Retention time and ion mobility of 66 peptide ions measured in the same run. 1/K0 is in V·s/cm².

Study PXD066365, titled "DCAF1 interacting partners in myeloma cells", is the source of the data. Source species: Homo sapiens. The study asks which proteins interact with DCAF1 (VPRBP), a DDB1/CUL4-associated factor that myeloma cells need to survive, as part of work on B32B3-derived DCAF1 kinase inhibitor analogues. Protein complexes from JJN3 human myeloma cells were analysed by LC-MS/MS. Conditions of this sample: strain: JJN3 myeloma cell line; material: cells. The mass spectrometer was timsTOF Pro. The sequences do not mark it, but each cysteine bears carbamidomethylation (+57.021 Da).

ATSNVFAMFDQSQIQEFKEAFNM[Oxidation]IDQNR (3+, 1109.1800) RT 110.7 min; 1/K0 = 1.070
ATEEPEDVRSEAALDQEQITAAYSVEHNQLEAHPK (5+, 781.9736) RT 83.5 min; 1/K0 = 0.950
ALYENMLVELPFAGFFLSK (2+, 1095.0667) RT 118.8 min; 1/K0 = 1.266
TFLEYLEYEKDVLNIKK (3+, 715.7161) RT 98.2 min; 1/K0 = 0.912
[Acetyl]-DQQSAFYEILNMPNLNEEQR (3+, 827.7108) RT 105.7 min; 1/K0 = 0.916
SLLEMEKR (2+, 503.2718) RT 41.7 min; 1/K0 = 0.844
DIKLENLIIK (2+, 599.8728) RT 85.4 min; 1/K0 = 0.934
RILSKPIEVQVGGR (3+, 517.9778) RT 48.5 min; 1/K0 = 0.820
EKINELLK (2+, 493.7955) RT 44.0 min; 1/K0 = 0.810
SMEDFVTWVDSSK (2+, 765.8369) RT 97.9 min; 1/K0 = 1.003
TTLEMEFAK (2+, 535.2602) RT 63.6 min; 1/K0 = 0.845
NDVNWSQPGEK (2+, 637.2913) RT 43.1 min; 1/K0 = 0.885
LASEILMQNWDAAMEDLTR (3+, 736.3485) RT 112.0 min; 1/K0 = 0.883
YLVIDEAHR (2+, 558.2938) RT 47.4 min; 1/K0 = 0.873
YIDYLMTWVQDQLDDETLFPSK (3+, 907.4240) RT 118.2 min; 1/K0 = 1.040
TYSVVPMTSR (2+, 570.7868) RT 54.5 min; 1/K0 = 0.863
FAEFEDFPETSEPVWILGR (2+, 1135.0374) RT 109.1 min; 1/K0 = 1.224
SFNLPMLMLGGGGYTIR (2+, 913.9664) RT 109.3 min; 1/K0 = 1.093
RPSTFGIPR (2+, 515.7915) RT 42.6 min; 1/K0 = 0.834
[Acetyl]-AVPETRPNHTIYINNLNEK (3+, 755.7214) RT 65.3 min; 1/K0 = 0.898
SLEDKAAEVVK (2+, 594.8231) RT 48.7 min; 1/K0 = 0.911
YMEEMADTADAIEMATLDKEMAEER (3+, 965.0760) RT 100.8 min; 1/K0 = 1.019
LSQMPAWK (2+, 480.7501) RT 55.2 min; 1/K0 = 0.796
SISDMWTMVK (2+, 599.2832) RT 89.7 min; 1/K0 = 0.882
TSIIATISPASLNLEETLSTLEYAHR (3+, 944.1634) RT 110.1 min; 1/K0 = 1.098
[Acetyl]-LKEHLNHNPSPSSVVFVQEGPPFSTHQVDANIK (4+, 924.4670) RT 91.4 min; 1/K0 = 0.981
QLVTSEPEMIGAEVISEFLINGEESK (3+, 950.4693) RT 118.0 min; 1/K0 = 1.133
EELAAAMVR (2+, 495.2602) RT 52.5 min; 1/K0 = 0.836
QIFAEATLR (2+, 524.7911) RT 62.2 min; 1/K0 = 0.846
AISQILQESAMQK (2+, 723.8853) RT 70.1 min; 1/K0 = 0.994
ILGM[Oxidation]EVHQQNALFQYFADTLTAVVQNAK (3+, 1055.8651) RT 117.1 min; 1/K0 = 1.134
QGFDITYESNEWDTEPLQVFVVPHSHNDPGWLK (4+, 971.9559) RT 107.2 min; 1/K0 = 1.050
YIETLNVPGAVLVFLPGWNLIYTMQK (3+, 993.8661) RT 118.9 min; 1/K0 = 1.070
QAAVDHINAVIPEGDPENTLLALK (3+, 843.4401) RT 95.8 min; 1/K0 = 0.935
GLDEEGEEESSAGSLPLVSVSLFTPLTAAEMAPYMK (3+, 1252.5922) RT 117.4 min; 1/K0 = 1.170
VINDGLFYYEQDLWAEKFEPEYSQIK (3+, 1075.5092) RT 107.5 min; 1/K0 = 1.076
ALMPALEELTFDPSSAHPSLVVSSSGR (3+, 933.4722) RT 102.8 min; 1/K0 = 1.016
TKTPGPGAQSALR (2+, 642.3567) RT 32.7 min; 1/K0 = 0.918
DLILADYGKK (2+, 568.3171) RT 58.2 min; 1/K0 = 0.906
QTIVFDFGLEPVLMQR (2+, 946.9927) RT 109.4 min; 1/K0 = 1.136
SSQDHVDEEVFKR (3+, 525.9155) RT 39.9 min; 1/K0 = 0.773
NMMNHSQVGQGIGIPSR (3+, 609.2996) RT 58.5 min; 1/K0 = 0.807
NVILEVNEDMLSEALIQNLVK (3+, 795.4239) RT 114.6 min; 1/K0 = 1.028
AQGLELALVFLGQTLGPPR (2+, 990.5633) RT 116.0 min; 1/K0 = 1.177
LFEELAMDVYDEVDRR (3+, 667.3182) RT 104.9 min; 1/K0 = 0.898
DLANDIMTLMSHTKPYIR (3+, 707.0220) RT 107.1 min; 1/K0 = 0.952
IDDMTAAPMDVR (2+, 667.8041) RT 63.4 min; 1/K0 = 0.922
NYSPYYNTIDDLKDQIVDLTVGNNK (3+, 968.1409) RT 108.0 min; 1/K0 = 0.988
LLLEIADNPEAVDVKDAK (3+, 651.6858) RT 83.8 min; 1/K0 = 0.918
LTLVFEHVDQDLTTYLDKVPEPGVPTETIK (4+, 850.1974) RT 107.1 min; 1/K0 = 1.038
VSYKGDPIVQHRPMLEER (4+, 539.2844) RT 50.8 min; 1/K0 = 0.845
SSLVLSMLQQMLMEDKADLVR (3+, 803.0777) RT 113.8 min; 1/K0 = 1.015
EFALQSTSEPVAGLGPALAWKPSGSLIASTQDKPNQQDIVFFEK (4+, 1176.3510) RT 105.8 min; 1/K0 = 1.234
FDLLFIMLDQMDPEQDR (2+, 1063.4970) RT 118.1 min; 1/K0 = 1.204
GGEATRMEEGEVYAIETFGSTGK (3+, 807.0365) RT 89.5 min; 1/K0 = 1.013
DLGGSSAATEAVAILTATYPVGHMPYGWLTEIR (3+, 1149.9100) RT 116.7 min; 1/K0 = 1.171
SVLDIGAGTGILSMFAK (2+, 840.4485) RT 110.8 min; 1/K0 = 1.080
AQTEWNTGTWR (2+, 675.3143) RT 59.4 min; 1/K0 = 0.918
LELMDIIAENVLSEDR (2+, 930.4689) RT 112.5 min; 1/K0 = 1.118
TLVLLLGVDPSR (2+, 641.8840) RT 96.4 min; 1/K0 = 0.932
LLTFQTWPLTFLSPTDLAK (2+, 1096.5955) RT 115.9 min; 1/K0 = 1.236
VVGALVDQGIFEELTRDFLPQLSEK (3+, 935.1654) RT 116.7 min; 1/K0 = 1.089
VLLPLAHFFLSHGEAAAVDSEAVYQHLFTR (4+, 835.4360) RT 112.9 min; 1/K0 = 1.088
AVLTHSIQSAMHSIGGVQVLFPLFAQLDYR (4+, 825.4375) RT 112.2 min; 1/K0 = 1.081
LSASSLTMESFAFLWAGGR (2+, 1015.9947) RT 113.1 min; 1/K0 = 1.164
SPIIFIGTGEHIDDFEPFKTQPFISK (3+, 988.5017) RT 102.6 min; 1/K0 = 1.108